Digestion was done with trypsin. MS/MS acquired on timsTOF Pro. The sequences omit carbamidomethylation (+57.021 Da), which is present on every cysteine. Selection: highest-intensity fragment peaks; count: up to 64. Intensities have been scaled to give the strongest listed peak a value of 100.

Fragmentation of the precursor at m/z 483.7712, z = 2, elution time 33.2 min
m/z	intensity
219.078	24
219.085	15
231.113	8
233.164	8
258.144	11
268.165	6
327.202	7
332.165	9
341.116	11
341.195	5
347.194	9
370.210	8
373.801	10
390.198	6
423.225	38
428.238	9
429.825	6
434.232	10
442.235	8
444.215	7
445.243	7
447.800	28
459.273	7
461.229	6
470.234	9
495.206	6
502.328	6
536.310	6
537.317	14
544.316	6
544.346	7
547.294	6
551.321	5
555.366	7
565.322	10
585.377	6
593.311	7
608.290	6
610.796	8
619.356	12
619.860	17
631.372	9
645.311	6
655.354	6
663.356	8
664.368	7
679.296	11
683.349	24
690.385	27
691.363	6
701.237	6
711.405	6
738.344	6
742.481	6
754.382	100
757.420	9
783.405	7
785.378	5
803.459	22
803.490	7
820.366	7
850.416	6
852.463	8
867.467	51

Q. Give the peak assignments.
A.
* 423.23 = y3 +FEK
* 536.31 = y4 +I
* 683.35 = y5 +M[+15.9949]
* 754.38 = y6 +A
* 867.47 = y7 +L
* 434.23 = y7^2+
* 544.32 = b5
* 258.14 = y2-H2O
* 690.39 = y6-CH4SO
* 332.17 = internal LAM[+15.9949]

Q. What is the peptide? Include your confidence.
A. VLAM[+15.9949]IFEK
Estimated probability: 0.99

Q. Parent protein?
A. Ornithine carbamoyltransferase (argF, Q57F56), residues 48 to 55.

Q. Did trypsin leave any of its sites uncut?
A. Missed cleavages: none.

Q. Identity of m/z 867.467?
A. That peak, m/z 867.467, is y7: the last 7 residues (LAMIFEK), charge 1+.

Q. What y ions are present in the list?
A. y3, y4, y5, y6 and y7.